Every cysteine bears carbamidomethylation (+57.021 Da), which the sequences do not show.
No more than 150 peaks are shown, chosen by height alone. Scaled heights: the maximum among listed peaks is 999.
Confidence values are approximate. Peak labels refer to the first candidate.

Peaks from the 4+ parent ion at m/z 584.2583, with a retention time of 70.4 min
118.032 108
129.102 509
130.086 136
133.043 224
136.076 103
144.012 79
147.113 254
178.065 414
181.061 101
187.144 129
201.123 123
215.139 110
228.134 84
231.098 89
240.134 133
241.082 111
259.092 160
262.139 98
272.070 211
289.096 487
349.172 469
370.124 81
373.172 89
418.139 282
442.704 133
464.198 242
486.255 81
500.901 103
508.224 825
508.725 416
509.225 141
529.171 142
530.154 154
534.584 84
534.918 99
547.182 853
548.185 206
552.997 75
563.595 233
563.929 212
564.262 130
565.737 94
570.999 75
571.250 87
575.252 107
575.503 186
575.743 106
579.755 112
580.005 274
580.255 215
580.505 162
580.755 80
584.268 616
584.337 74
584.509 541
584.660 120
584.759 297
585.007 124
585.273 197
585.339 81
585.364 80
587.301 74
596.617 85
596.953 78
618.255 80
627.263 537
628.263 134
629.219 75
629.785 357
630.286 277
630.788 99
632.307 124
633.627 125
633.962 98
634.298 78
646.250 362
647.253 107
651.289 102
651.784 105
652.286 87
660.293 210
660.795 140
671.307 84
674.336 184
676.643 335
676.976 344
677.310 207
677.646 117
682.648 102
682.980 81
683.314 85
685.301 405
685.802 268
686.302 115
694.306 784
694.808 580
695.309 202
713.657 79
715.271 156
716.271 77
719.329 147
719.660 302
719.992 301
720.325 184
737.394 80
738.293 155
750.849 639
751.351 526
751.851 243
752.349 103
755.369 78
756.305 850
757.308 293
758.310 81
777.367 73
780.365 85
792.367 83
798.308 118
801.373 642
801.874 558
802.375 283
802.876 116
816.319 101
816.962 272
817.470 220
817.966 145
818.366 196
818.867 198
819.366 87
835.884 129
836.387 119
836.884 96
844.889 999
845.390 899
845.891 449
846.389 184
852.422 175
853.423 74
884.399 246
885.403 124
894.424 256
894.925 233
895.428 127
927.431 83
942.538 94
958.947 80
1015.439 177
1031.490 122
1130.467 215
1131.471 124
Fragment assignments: 147.11 y1+ +K; 262.14 y2+ +D; 349.17 y3+ +S; 464.20 y4+ +D; 627.26 y5+ +Y; 756.31 y6+ +E; 884.40 y7+ +K; 442.70 y7++; 1015.44 y8+ +M; 508.22 y8++; 1130.47 y9+ +D; 565.74 y9++; 629.79 y10++ +K; 694.31 y11++ +E; 750.85 y12++ +I; 500.90 y12+++; 801.37 y13++ +T; 534.58 y13+++; 844.89 y14++ +S; 563.60 y14+++; 894.42 y15++ +V; 596.62 y15+++; 958.95 y16++ +E; 682.65 y17+++ +E; 289.10 b2+ +CQ; 418.14 b3+ +E; 547.18 b4+ +E; 646.25 b5+ +V; 660.29 b11++; 129.10 y1-H2O+; 130.09 y1-NH3+; 738.29 y6-H2O+; 685.30 y11-H2O++; 792.37 y13-H2O++; 835.88 y14-H2O++; 272.07 b2-NH3+; 529.17 b4-H2O+; 530.15 b4-NH3+; 629.22 b5-NH3+; 715.27 b6-H2O+; 816.32 b7-H2O+; 651.29 b11-H2O++; 651.78 b11-NH3++; 133.04 a1+; 618.26 a5+; 579.76 prec-H2O++++; 580.01 prec-NH3++++; 187.14 int. TI-CO; 215.14 int. TI; 231.10 int. EE-CO; 241.08 int. EE-H2O; 259.09 int. EE; 373.17 int. EKD; 486.26 int. IEKD; 136.08 immonium Y; 508.73 y8++ isotope; 509.23 y8++ 2nd isotope; 534.92 y13+++ isotope; 548.19 b4+ isotope; 563.93 y14+++ isotope; 564.26 y14+++ 2nd isotope; 580.26 prec-NH3++++ isotope; 580.51 prec-NH3++++ 2nd isotope; 580.76 prec-NH3++++ 3rd isotope; 596.95 y15+++ isotope; 628.26 y5+ isotope; 630.29 y10++ isotope; 630.79 y10++ 2nd isotope; 647.25 b5+ isotope; 652.29 b11-NH3++ isotope; 660.80 b11++ isotope; 682.98 y17+++ isotope; 683.31 y17+++ 2nd isotope; 685.80 y11-H2O++ isotope; 686.30 y11-H2O++ 2nd isotope; 694.81 y11++ isotope; 695.31 y11++ 2nd isotope; 716.27 b6-H2O+ isotope; 751.35 y12++ isotope; 751.85 y12++ 2nd isotope; 752.35 y12++ 3rd isotope; 757.31 y6+ isotope; 758.31 y6+ 2nd isotope; 801.87 y13++ isotope; 802.38 y13++ 2nd isotope; 802.88 y13++ 3rd isotope; 836.39 y14-H2O++ isotope; 836.88 y14-H2O++ 2nd isotope; 845.39 y14++ isotope; 845.89 y14++ 2nd isotope; 846.39 y14++ 3rd isotope; 885.40 y7+ isotope; 894.93 y15++ isotope; 895.43 y15++ 2nd isotope; 1131.47 y9+ isotope
Peptide call: CQEEVSTIEKDMKEYDSDK
Chance of being right: 0.99
Alternatives: none
Modifications: only the fixed ones
Chemical formula: C95H152N24O40S2
Precursor mass error: +0.1 ppm
Protein match: Structural maintenance of chromosomes protein 2 (SMC2, P38989)
Residues: 771-789
Observed mass: 2333.004 Da

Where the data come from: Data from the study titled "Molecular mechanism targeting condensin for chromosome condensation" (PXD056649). Sampled organism(s): Saccharomyces cerevisiae. Purified proteins crosslinked with BS3 (or EDC/NHS), resolved by SDS-PAGE, bands reduced, alkylated, digested with GluC plus trypsin or trypsin only; EASY-Spray 50 cm C18 nanoLC, Orbitrap Fusion Lumos, high/high MS and MS2 in Orbitrap. Recorded for this sample: material: recombinant full-length Sgo1 with condensin holo-complex; treatment: BS3 crosslinking; extract: gel band, GluC then trypsin digest. Proteins were cut into peptides with trypsin. MS used: Orbitrap Fusion Lumos.